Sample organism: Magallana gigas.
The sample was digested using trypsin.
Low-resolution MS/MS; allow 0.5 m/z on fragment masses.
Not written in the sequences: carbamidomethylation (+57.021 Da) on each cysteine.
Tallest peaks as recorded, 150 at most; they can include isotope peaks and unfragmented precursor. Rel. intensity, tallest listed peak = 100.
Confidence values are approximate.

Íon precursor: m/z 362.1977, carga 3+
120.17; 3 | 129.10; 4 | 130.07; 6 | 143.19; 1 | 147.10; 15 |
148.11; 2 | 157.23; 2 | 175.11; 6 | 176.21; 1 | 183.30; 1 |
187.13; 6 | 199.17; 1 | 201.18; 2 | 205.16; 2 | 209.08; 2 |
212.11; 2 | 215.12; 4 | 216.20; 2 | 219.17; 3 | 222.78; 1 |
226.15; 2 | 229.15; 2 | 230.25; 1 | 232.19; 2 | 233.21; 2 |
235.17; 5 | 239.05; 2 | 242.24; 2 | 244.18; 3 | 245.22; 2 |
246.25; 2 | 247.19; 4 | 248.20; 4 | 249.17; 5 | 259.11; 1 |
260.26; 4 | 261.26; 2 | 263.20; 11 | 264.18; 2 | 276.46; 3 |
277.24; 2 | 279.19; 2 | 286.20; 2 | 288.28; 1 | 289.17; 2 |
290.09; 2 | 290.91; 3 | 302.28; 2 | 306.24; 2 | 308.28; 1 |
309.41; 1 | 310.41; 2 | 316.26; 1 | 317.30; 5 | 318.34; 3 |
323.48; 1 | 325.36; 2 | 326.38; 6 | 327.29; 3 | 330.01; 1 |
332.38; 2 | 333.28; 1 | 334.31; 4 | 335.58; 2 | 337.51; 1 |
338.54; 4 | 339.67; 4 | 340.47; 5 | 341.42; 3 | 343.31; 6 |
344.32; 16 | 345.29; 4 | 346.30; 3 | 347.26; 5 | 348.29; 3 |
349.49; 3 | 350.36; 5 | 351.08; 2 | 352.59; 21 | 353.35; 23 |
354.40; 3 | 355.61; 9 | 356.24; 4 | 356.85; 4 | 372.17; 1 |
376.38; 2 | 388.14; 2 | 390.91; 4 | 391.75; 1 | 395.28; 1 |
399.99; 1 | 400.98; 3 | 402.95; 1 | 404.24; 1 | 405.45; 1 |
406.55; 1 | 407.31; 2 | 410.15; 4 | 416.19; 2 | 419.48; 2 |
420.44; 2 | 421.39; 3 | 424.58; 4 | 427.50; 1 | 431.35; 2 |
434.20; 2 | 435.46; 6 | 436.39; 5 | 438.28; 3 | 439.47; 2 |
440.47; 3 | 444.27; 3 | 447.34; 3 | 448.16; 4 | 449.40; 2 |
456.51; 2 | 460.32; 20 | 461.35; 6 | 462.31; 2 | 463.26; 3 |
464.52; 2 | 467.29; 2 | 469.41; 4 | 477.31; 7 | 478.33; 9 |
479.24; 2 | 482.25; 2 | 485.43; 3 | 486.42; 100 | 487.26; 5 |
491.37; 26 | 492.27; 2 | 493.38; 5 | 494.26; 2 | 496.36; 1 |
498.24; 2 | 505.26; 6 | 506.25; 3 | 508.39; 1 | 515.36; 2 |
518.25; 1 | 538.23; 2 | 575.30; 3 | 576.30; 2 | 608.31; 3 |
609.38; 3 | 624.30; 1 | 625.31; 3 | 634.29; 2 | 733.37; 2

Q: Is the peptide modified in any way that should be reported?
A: No, none.

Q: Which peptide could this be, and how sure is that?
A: LTHVEFNPK
How sure: 99%

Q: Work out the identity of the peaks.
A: 147.10 = y(1), 505.26 = y(4), 486.42 = y(8)(2+), 215.12 = b(2), 355.61 = b(6)-H2O(2+) or b(6)-NH3(2+), 120.17 = imm(F), 506.25 = y(4) iso1

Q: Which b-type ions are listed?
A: b2.

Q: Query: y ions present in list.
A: y1, y4 and y8.

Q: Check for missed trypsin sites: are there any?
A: There are none.